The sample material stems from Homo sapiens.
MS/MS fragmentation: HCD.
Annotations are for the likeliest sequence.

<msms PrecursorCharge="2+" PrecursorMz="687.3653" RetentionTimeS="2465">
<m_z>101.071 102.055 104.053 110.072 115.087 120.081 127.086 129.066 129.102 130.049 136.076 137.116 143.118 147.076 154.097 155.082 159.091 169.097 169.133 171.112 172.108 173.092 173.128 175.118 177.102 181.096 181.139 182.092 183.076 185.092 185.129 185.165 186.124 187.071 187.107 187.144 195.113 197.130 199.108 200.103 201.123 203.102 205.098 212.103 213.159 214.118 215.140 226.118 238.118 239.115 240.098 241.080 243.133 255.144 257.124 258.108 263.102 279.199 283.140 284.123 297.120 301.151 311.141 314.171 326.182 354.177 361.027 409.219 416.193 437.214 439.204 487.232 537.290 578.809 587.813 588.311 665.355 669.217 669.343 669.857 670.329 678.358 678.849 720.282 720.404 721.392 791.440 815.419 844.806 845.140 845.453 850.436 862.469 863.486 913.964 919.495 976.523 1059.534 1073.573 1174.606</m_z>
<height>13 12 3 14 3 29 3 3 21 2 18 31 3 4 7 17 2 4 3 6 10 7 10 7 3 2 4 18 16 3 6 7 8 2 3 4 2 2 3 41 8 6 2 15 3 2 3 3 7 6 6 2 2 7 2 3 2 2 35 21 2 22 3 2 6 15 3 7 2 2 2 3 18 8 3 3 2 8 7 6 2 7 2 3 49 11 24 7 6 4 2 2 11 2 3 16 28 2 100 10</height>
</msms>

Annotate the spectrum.
175.118  y1
409.219  y3
720.404  y6
791.440  y7
862.469  y8
919.495  y9
976.523  y10
1073.573  y11
537.290  y11^2
587.813  y12^2
200.103  b2
301.151  b3
845.453  y8-17
578.809  y12-18^2
182.092  b2-18
183.076  b2-17
283.140  b3-18
284.123  b3-17
437.214  b5-18
101.071  a1
172.108  a2
678.358  prec-18^2
678.849  prec-17^2
127.086  internal PG-28
129.066  internal GA
155.082  internal PG
169.097  internal AP
171.112  internal TP-28
173.092  internal AT
181.096  internal TP-18
187.144  internal TI-28
197.130  internal TI-18
199.108  internal TP
212.103  internal PGG
215.140  internal TI
257.124  internal GGAA
354.177  internal PGGAA
120.081  imm. F
588.311  y12^2+i

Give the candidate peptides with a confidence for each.
QATPGGAAPTIFSR (0.99)

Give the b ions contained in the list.
b2 and b3.